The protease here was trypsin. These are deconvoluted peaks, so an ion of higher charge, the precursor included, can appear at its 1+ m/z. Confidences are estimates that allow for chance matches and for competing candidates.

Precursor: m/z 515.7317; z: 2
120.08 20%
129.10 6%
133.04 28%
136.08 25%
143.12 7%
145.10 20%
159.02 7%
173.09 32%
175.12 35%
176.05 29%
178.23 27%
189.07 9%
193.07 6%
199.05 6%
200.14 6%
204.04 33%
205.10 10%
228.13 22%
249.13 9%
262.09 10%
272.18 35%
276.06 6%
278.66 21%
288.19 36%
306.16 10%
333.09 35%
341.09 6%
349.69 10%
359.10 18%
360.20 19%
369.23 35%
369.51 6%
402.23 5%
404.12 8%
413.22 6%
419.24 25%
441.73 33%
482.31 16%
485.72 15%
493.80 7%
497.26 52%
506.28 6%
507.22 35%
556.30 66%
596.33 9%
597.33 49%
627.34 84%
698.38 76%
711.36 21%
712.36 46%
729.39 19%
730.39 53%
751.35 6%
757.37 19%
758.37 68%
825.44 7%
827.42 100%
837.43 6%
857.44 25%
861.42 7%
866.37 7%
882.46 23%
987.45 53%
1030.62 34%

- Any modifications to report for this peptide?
  Yes - carbamylation on the N-terminus and carbamidomethylation on C1.

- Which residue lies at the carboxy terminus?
  R = arginine.

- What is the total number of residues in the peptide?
  Its length is 8 residues.

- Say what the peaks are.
  175.12: y1 +R, 306.16: y2 +M, 419.24: y3 +L, 556.30: y4 +H, 278.66: y4++, 627.34: y5 +A, 698.38: y6 +A, 349.69: y6++, 827.42: y7 +E, 204.04: b1 +[Carbamyl]-C[Carbamidomethyl], 333.09: b2 +E, 404.12: b3 +A, 176.05: a1, 507.22: precursor-NH3++, 133.04: immonium C(cam)

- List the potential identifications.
  [Carbamyl]-C[Carbamidomethyl]EAAHLMR
Probability correct: 0.90

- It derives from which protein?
  Large ribosomal subunit protein eL24 (RpL24, Q962T5, Spodoptera frugiperda), residues 36 to 43 (other genes whose proteins hold it: 1).

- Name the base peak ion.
  m/z 827.42 is identified as y7, representing the last 7 residues (EAAHLMR), charge 1+.

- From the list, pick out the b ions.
  b1, b2 and b3.

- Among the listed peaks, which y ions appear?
  y1, y2, y3, y4, y5, y6 and y7.